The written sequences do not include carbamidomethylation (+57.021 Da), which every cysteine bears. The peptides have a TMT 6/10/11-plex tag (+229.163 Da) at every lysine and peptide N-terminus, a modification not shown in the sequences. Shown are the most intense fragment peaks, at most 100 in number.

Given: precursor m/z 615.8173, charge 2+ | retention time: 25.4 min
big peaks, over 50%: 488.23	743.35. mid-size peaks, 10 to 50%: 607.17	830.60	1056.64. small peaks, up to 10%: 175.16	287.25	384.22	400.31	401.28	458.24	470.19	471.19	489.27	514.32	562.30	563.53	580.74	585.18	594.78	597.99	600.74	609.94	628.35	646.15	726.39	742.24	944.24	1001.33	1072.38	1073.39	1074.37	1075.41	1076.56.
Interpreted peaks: y1 +R 175.16; y3 +PE 401.28; y4 +S 488.23; b4 628.35; b5 +D 743.35; b6 +S 830.60; b8 +PE 1056.64; y3-NH3 384.22; y5-H2O 585.18; b5-NH3 726.39; p-H2O 2+ 607.17; y4 isotope 489.27
Possible sequences:
- GLNNDSPER - very strong, 99%
Calculated mass: 1229.6203 Da
Error: -0.2 ppm
Share of listed intensity explained: 86%
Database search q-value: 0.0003
Observed mass: 1229.620 Da
Order taken from the database: G1-N4, P7-E8

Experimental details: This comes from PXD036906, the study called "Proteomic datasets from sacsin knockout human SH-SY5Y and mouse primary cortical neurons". Origin (species): Mus musculus. Proteins were digested with trypsin. Fragmentation mode: CID. Fragment m/z values are accurate only to about 0.5.